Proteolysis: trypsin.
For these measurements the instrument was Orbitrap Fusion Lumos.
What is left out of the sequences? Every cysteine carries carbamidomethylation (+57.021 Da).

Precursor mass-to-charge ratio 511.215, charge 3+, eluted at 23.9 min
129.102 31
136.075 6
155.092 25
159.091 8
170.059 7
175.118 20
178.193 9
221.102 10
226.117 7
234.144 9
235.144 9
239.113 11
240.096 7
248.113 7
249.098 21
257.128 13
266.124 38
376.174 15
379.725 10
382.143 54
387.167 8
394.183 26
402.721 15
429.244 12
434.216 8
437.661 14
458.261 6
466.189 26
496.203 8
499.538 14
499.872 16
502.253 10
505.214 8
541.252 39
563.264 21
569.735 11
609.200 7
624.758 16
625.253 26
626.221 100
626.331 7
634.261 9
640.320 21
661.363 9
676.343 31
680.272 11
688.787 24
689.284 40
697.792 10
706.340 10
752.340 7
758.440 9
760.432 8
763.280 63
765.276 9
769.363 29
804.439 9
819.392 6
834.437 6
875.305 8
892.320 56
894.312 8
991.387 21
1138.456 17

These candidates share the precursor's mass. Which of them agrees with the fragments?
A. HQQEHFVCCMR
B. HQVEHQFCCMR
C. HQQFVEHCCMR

C; HQQFVEHCCMR.

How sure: secure
Ion assignments: 175.118 -> y1+ | 466.189 -> y3+ | 626.221 -> y4+ | 763.280 -> y5+ | 382.143 -> y5++ | 892.320 -> y6+ | 991.387 -> y7+ | 496.203 -> y7++ | 1138.456 -> y8+ | 569.735 -> y8++ | 697.792 -> y10++ | 266.124 -> b2+ | 394.183 -> b3+ | 541.252 -> b4+ | 640.320 -> b5+ | 769.363 -> b6+ | 609.200 -> y4-NH3+ | 437.661 -> y6-H2O++ | 624.758 -> y9-H2O++ | 625.253 -> y9-NH3++ | 688.787 -> y10-H2O++ | 689.284 -> y10-NH3++ | 248.113 -> b2-H2O+ | 249.098 -> b2-NH3+ | 376.174 -> b3-H2O+ | 752.340 -> b6-NH3+ | 505.214 -> precursor-H2O+++